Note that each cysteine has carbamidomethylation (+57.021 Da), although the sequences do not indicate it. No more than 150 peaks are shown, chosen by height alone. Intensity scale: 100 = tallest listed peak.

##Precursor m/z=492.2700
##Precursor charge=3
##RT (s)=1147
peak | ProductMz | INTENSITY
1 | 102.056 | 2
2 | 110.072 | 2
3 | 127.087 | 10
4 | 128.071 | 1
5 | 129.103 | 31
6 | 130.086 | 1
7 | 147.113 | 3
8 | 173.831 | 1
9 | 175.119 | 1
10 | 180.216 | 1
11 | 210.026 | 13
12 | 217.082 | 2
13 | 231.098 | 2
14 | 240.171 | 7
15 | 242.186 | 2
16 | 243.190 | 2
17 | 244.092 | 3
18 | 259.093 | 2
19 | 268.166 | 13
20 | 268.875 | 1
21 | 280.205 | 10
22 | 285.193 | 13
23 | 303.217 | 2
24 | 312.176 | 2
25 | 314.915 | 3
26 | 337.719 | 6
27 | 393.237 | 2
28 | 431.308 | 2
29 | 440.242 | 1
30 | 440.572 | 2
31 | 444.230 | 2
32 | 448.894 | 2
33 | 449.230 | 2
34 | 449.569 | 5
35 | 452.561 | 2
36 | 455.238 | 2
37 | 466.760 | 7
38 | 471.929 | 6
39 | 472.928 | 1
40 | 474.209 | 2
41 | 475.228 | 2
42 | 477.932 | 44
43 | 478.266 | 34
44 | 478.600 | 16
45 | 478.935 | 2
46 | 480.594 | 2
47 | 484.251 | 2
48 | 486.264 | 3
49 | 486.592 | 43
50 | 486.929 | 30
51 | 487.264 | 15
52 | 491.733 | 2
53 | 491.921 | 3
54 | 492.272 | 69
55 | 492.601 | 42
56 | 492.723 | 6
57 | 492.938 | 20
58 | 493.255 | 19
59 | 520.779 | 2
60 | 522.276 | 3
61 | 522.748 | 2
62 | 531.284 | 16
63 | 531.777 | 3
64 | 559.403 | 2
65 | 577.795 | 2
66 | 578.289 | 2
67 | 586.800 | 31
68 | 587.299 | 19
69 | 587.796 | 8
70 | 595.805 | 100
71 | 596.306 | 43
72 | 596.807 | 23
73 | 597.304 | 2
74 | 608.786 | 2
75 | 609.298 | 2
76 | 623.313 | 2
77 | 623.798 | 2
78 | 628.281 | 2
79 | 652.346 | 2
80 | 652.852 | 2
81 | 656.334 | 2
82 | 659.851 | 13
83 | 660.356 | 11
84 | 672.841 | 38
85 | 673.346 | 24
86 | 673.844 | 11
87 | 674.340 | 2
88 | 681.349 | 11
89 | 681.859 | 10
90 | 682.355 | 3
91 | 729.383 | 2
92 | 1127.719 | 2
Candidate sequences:
  (carb)-LKEEEEDKKRK (confidence 98%)
PTMs: carbamylation on the N-terminus; Elemental formula: C61H107N19O23; Theoretical neutral mass: 1473.7787 Da; Mass error: +6.4 ppm; Backbone bonds with an ion: 9 of 10; Species: Homo sapiens; Order taken from the database: none
Explained peaks:
  595.805 y9++
  596.306 y9++ isotope
  486.592 precursor-NH3+++
  586.800 b9++
  129.103 a1
  486.929 precursor-NH3+++ isotope
  596.807 y9++ 2nd isotope
  587.299 b9++ isotope
  531.284 y8++
  487.264 precursor-NH3+++ 2nd isotope
  285.193 b2
  268.166 b2-NH3
  659.851 y10++
  660.356 y10++ isotope
  280.205 y4++
  587.796 b9++ 2nd isotope
  466.760 y7++
  337.719 y5++
  522.276 y8-H2O++
  147.113 y1
  486.264 precursor-H2O+++
  578.289 b9-NH3++
  303.217 y2
  577.795 b9-H2O++
  522.748 b8++
  102.056 Imm-E
  259.093 int(EE)
  597.304 y9++ 3rd isotope
  231.098 int(EE-CO)
  393.237 y6-H2O++
  431.308 y3
  656.334 b10-NH3++
  559.403 y4
  130.086 y1-NH3

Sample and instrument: The specimen is from Homo sapiens. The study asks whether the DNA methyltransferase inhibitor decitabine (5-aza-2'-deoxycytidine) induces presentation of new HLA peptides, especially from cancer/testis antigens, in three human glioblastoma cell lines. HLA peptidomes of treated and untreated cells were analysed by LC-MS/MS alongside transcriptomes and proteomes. Conditions of this sample: material: glioblastoma cell line cells. Peptide fragmentation: HCD.